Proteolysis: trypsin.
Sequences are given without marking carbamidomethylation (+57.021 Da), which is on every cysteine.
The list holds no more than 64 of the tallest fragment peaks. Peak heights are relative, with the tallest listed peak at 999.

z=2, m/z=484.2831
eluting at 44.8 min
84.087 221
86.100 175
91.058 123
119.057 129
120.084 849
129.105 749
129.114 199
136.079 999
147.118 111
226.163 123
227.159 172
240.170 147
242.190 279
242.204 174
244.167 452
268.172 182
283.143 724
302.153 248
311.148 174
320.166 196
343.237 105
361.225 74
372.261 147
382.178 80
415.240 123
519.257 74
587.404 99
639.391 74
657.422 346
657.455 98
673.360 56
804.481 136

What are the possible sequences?
YFATLKPK
Reliability: 90%

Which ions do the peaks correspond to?
136.08 Imm-Y | 244.17 y2 | 283.14 a2 | 343.24 int TLK | 372.26 y3 | 382.18 b3 | 657.42 y6

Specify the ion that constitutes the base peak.
Peak at m/z 136.079, assigned Imm-Y: the immonium ion of tyrosine.

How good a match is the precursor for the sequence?
Expected m/z 484.2842; deviation -2.3 ppm.

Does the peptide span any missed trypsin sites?
Zero missed sites.

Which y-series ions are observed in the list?
y2, y3 and y6.